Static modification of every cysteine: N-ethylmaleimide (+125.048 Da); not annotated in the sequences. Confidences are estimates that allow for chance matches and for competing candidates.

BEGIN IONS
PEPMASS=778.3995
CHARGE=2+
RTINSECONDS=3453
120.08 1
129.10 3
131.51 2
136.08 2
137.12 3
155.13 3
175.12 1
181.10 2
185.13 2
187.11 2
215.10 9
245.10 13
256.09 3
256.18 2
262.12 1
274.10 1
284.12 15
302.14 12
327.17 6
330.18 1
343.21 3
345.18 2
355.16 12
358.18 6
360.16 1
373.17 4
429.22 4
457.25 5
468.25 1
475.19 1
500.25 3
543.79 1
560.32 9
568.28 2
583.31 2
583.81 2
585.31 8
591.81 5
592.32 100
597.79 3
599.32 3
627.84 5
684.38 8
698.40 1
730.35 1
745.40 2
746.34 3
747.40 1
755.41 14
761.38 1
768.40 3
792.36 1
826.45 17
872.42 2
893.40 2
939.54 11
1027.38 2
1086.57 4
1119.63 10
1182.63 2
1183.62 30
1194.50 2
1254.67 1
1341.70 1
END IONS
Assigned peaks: 137.12 is y1-H2O | 155.13 is y1 | 185.13 is internal-LA | 187.11 is a2 | 215.10 is b2 | 245.10 is internal-PM[Oxidation] | 256.09 is internal-DSA-H2O | 256.18 is y2 | 274.10 is internal-DSA | 284.12 is b3-H2O | 302.14 is b3 | 343.21 is y3 | 345.18 is a4 | 355.16 is b4-H2O | 358.18 is internal-PM[Oxidation]L | 373.17 is b4 | 429.22 is internal-APM[Oxidation]L | 457.25 is y4 | 500.25 is internal-PM[Oxidation]LAA | 543.79 is y10^2+ | 560.32 is y11-CH4SO^2+ | 568.28 is y5-NH3 | 583.31 is y11-H2O^2+ | 583.81 is y11-NH3^2+ | 585.31 is y5 | 592.32 is y11^2+ | 599.32 is internal-PM[Oxidation]LAAV | 627.84 is y12^2+ | 684.38 is y6 | 730.35 is b7 | 755.41 is y7 | 826.45 is y8 | 872.42 is b9 | 939.54 is y9 | 1086.57 is y10 | 1119.63 is y11-CH4SO | 1183.62 is y11 | 1254.67 is y12 | 1341.70 is y13
Sequence: VDSAPM[Oxidation]LAAVQNSTK[Label:13C(6)15N(2)] - high
Molecular formula: C58[13C]6H110N16[15N]2O24S
Calculated mass: 1554.7803 Da
Mass error: +2.7 ppm
Matched intensity: 87%
Bonds covered: 13 of 14
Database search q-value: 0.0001
From protein: Protein misato (mst, O01939)
Taxon: Drosophila melanogaster
Precursor neutral mass: 1554.784 Da

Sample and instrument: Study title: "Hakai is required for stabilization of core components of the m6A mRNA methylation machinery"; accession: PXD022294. Derived from Drosophila melanogaster. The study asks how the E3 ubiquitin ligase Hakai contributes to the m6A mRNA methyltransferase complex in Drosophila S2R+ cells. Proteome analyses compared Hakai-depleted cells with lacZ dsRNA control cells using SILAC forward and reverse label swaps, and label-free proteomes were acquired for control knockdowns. Conditions of this sample: strain: S2R+; material: cells; silac mix: Hakai knockdown (heavy) vs lacZ control knockdown (light), forward. Cleavage enzyme: trypsin. Fragmentation: HCD; instrument: Q Exactive Plus.